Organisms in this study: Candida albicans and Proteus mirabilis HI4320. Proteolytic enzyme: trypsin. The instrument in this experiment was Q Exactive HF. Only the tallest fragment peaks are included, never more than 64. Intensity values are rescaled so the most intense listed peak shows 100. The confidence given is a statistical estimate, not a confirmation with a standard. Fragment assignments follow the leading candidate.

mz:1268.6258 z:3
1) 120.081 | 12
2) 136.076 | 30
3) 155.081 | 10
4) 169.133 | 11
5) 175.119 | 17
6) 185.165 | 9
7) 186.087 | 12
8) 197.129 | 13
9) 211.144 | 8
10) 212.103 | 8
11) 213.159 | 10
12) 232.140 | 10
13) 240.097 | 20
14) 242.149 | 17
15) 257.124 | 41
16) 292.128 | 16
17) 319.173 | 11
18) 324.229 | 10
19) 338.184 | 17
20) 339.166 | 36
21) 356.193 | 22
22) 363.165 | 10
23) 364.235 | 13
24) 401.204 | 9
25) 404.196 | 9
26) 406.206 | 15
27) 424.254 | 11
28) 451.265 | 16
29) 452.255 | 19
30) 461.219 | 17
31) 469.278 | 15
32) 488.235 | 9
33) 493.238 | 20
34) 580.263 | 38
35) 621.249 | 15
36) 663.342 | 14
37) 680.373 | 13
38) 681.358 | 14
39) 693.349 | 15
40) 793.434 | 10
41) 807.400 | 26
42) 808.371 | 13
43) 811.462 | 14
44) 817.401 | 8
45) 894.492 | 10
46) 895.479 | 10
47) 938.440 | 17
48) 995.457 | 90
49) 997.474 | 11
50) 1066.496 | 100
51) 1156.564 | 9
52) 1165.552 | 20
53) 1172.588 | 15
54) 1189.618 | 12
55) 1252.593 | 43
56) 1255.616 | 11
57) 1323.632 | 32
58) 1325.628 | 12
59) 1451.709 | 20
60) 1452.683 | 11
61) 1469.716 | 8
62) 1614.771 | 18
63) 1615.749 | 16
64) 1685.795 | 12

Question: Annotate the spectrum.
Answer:
* 136.076 = immonium Y
* 175.119 = y1+
* 185.165 = VI-CO internal
* 213.159 = VI internal
* 232.140 = y2+
* 240.097 = b2-NH3+
* 242.149 = IQ internal
* 257.124 = b2+
* 292.128 = YQ internal
* 319.173 = y3+
* 338.184 = b3-H2O+
* 339.166 = b3-NH3+
* 356.193 = b3+
* 363.165 = AYQ internal
* 401.204 = ADLT internal
* 404.196 = y8++
* 406.206 = y4+
* 451.265 = b4-H2O+
* 452.255 = b4-NH3+
* 469.278 = b4+
* 493.238 = y5+
* 580.263 = y6+
* 680.373 = b6-H2O+
* 681.358 = b6-NH3+
* 693.349 = y7+
* 807.400 = y8+
* 811.462 = b7+
* 894.492 = b8-H2O+
* 895.479 = b8-NH3+
* 938.440 = y9+
* 995.457 = y10+
* 1066.496 = y11+
* 1165.552 = y12+
* 1172.588 = b10-NH3+
* 1189.618 = b10+
* 1252.593 = y13+
* 1323.632 = y14+
* 1451.709 = y15+
* 1614.771 = y16+
* 1685.795 = y17+

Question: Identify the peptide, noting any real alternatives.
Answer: QQVIQTLTNYLADLTSSELAYQASVAGMNISSSSGR, 0.99

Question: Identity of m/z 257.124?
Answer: The peak at m/z 257.124 is assigned to b2+, which represents the first 2 residues (QQ), charge 1+.